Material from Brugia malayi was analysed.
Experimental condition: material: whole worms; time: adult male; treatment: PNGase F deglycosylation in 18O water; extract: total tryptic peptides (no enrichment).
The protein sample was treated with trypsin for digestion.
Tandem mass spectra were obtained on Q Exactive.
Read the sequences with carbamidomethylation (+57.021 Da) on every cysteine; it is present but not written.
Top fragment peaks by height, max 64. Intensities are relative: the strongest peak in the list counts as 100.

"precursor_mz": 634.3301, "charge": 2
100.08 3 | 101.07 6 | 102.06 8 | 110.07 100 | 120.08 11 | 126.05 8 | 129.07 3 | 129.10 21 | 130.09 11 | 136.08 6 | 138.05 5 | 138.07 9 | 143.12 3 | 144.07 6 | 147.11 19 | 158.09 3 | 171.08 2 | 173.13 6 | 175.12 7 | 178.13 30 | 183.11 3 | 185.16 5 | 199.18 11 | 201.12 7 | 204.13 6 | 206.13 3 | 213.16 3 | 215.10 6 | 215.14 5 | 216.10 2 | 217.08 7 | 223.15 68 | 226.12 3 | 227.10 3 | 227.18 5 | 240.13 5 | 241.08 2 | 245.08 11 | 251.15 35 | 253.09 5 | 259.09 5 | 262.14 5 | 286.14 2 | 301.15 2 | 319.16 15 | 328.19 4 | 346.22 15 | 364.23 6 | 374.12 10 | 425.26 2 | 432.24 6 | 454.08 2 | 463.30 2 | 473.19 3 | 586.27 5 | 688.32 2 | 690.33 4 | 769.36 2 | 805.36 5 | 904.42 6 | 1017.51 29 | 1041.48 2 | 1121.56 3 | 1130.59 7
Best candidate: HIIVDEEIGDK
Match confidence: 0.99
Close rivals: none
Theoretical neutral mass: 1266.6456 Da
Precursor error: +0.1 ppm
Matched intensity: 72%
Backbone bonds with an ion: 9 of 10
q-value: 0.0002
Protein match: BMA-EIF-3.J (Bma-eif-3.J, A0A0H5SIV7)
Measured neutral mass: 1266.646 Da
Order taken from the database: none
Labelled peaks:
- 147.11: y1
- 262.14: y2
- 319.16: y3
- 432.24: y4
- 690.33: y6
- 805.36: y7
- 904.42: y8
- 1017.51: y9
- 1130.59: y10
- 251.15: b2
- 364.23: b3
- 463.30: b4
- 129.10: y1-H2O
- 130.09: y1-NH3
- 301.15: y3-H2O
- 346.22: b3-H2O
- 223.15: a2
- 185.16: int. IV-CO
- 199.18: int. II-CO
- 213.16: int. IV
- 215.10: int. VD
- 217.08: int. DE-CO
- 227.18: int. II
- 241.08: int. EE-H2O
- 245.08: int. DE
- 259.09: int. EE
- 286.14: int. IGD
- 328.19: int. IVD
- 374.12: int. DEE
- 473.19: int. VDEE
- 102.06: E immonium
- 110.07: H immonium